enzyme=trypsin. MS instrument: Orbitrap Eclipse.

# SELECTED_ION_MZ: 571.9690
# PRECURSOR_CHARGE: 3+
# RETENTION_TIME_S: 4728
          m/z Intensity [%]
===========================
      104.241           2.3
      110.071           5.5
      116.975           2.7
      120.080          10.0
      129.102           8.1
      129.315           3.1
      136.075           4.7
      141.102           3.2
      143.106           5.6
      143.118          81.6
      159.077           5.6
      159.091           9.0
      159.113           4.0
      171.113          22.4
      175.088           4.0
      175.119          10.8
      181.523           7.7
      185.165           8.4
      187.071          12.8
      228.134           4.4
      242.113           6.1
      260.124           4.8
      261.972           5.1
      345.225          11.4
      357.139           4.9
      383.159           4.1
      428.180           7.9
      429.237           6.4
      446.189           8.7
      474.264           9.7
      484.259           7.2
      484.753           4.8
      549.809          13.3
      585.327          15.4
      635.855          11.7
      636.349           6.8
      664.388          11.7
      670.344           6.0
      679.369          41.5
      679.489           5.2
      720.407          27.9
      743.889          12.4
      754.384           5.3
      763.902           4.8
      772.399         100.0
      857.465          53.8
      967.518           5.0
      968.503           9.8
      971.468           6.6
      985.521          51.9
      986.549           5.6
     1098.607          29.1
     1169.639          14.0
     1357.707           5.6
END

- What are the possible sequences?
  AVGESTAIQHFVEGLR
P(correct): 99%

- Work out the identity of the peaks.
  y14^2 772.40
a2 143.12
y7 857.47
y8 985.52
y12^2 679.37
y9 1098.61
y6 720.41
b2 171.11
y10^2 585.33
y10 1169.64
y9^2 549.81
GE internal 187.07
y13^2 743.89
y11^2 635.86
y3 345.23
y1 175.12
imm F 120.08
y8-NH3 968.50
y4 474.26
y8-H2O^2 484.26
y7^2 429.24
STA-H2O internal 242.11
GE-CO internal 159.08
y12 1357.71
imm H 110.07
y8-H2O 967.52
y8-NH3^2 484.75
STA internal 260.12
b3 228.13

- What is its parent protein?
  Uncharacterized protein (TGME49_203980, S8GE08), residues 645 to 660.